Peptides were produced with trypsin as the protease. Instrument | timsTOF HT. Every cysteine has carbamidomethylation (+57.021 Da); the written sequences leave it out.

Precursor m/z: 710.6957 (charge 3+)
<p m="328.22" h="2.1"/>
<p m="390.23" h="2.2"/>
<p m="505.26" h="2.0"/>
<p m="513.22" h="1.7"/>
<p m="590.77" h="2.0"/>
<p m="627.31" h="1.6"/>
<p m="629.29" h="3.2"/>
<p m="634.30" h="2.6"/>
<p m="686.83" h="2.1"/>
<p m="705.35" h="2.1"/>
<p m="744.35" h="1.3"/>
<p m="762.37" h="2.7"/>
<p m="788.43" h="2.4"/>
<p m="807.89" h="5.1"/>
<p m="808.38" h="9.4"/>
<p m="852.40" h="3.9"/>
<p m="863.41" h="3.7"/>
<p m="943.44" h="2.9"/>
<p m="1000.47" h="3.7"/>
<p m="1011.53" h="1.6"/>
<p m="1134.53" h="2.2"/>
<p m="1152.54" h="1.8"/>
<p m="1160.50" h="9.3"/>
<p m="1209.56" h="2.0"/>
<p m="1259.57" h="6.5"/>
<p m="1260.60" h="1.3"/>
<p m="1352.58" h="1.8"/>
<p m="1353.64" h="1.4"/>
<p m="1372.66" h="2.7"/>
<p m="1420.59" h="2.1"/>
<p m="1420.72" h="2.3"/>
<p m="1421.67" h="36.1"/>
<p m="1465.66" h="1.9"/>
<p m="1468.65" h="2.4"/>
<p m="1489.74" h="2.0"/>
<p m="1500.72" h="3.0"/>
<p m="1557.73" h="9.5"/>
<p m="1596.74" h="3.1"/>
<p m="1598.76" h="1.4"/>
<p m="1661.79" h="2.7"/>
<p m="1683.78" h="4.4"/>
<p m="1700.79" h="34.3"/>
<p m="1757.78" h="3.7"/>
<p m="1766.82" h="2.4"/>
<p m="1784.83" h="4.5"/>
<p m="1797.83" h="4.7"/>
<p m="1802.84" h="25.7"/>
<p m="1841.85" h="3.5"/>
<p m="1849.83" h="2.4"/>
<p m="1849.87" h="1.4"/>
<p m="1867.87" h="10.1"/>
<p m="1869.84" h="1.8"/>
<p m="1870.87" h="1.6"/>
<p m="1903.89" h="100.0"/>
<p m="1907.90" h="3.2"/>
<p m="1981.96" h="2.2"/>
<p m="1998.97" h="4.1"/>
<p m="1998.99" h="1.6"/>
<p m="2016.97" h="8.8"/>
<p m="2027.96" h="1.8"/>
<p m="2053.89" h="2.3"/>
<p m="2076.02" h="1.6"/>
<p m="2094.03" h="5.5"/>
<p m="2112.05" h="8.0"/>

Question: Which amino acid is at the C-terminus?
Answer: Lysine, symbol K.

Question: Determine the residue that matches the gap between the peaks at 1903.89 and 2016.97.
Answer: The peaks are 113.08 apart, matching leucine or isoleucine (L/I) with residue mass 113.08.

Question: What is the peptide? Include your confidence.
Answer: IITTSGGGALVCHTQEDKDK
Match confidence: 0.99
Alternative assignments: nothing close

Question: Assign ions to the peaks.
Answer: 390.23 = y3+, 505.26 = y4+, 634.30 = y5+, 762.37 = y6+, 863.41 = y7+, 1000.47 = y8+, 1160.50 = y9+, 1259.57 = y10+, 1372.66 = y11+, 686.83 = y11++, 1500.72 = y13+, 1557.73 = y14+, 807.89 = y15++, 1802.84 = y17+, 1903.89 = y18+, 2016.97 = y19+, 328.22 = b3+, 744.35 = y6-H2O+, 1596.74 = y15-H2O+, 1683.78 = y16-H2O+, 1784.83 = y17-H2O+, 943.44 = y18-H2O++, 1998.97 = y19-H2O+, 808.38 = y15++ iso1

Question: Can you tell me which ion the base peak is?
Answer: The peak at m/z 1903.89 is the ion y18+, which here means the last 18 residues (TTSGGGALVCHTQEDKDK), charge 1+.

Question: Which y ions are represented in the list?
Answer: y3, y4, y5, y6, y7, y8, y9, y10, y11, y13, y14, y15, y17, y18 and y19.

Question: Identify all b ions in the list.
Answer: b3.